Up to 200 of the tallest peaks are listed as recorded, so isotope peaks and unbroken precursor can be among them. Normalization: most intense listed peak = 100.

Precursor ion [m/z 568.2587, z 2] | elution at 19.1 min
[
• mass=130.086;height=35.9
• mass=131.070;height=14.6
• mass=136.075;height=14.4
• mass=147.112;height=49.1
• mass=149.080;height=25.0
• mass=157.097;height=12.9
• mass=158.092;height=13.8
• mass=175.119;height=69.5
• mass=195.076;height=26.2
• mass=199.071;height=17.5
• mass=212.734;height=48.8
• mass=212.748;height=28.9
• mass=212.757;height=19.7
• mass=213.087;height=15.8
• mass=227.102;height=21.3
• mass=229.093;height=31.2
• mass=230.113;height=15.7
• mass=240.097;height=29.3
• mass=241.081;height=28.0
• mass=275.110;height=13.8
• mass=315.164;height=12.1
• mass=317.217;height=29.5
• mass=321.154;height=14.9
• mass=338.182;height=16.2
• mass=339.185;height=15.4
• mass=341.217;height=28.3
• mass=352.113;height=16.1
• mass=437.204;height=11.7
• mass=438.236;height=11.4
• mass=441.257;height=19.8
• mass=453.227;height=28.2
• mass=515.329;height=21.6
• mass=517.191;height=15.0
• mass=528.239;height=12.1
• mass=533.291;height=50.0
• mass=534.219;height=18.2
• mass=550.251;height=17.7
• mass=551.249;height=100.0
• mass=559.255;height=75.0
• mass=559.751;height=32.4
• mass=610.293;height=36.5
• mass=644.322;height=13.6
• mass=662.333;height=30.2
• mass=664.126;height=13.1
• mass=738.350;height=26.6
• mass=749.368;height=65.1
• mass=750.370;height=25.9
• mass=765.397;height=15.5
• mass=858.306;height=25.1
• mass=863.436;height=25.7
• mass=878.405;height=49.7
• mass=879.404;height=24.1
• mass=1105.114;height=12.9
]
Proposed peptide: QEESESEGLK [0.99]
Mods: none | Share of listed intensity explained: 40% | Bonds covered: 6 of 9 | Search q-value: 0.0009 | Protein: PR domain zinc finger protein 2 (Prdm2, A2A7B5) | Location: 1095-1104 | Taxon: Mus musculus | Precursor neutral mass: 1134.503 Da | Order taken from the database: Q1-E2, S6-E7, G8-L9
Annotated peaks:
mz,ion
130.086,y(1)-17
147.112,y(1)
230.113,a(2)
240.097,b(2)-18
241.081,b(2)-17
317.217,y(3)
533.291,y(5)
559.255,precursor-18^2+
559.751,precursor-18^2+ isotope
644.322,y(6)-18
662.333,y(6)
749.368,y(7)
750.370,y(7) isotope
858.306,b(8)-18
878.405,y(8)
879.404,y(8) isotope

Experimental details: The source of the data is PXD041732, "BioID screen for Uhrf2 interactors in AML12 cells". The material is from Mus musculus. Cells lysed in BioID buffer; biotinylated proteins captured on streptavidin Dynabeads, washed, on-bead trypsin digestion overnight; peptides in 3% acetonitrile/0.1% formic acid analysed by LC-MS/MS on a Q Exactive HF. Experimental condition: strain: AML12; material: hepatocyte cell line cells; genotype: doxycycline-inducible Uhrf2-BioID; treatment: doxycycline + MG-132; dose: doxycycline 10 ug/ml, MG-132 5 uM; medium: DMEM, 10% FBS, 1% penicillin/streptomycin, 50 uM biotin; extract: streptavidin pull-down of biotinylated proteins. The protein sample was treated with trypsin for digestion. Measurements were performed with Q Exactive HF as the instrument.